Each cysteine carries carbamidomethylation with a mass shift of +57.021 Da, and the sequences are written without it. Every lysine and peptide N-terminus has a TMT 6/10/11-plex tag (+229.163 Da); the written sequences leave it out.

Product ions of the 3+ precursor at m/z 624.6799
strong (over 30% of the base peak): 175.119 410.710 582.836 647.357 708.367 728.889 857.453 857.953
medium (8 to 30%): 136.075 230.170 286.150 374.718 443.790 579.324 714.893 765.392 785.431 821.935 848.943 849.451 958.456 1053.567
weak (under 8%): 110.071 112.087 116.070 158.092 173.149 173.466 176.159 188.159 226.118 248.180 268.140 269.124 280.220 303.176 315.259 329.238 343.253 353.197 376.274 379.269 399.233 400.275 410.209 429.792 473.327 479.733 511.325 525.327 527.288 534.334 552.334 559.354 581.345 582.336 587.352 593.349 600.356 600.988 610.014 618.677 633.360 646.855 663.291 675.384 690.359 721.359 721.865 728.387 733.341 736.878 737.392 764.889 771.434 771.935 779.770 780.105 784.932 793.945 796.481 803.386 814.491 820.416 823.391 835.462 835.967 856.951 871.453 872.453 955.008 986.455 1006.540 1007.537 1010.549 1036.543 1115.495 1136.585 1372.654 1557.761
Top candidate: LGKEYDEYIQR
Match probability: 99%
Chemical formula: C79[13C]8H136N18[15N]2O25; Theoretical neutral mass: 1871.0195 Da; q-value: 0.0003; Protein: Copper transport protein (CTHT_0003850, G0RZR0); Species: Chaetomium thermophilum; Observed mass: 1871.018 Da; Residues whose order the peaks leave open: none
Labelled peaks: y1 at 175.12; y2 at 303.18; y4 at 579.32; y5 at 708.37; y6 at 823.39; y7 at 986.46; y8 at 1115.50; y9^2 at 736.88; y10^2 at 765.39; b1 at 343.25; b2 at 400.28; b3^2 at 379.27; b4^2 at 443.79; b5^2 at 525.33; b6^2 at 582.84; b7^2 at 647.36; b8^2 at 728.89; b9^2 at 785.43; b10^2 at 849.45; y1-NH3 at 158.09; y2-NH3 at 286.15; y3-NH3 at 399.23; y5-H2O at 690.36; a1 at 315.26; precursor-H2O^3 at 618.68; immonium R-NH3 at 112.09; immonium Y at 136.08; intact tag at 230.17
Probably mixed in: VPSSLTVPQEQDSVR/3 at m/z 624.34, with b4 at 600.36; y6 at 733.34; b6 at 814.49; y8 at 958.46

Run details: The sample was obtained from Thermochaetoides thermophila. Conditions of this sample: strain: CGMCC 3.17990; material: mycelium; medium: CCM medium; time: 3 days growth; temperature: 30, 50 and 55 °C mixed in one TMT set; fraction: 17. Digested with trypsin. Which instrument and fragmentation? Q Exactive Plus and HCD.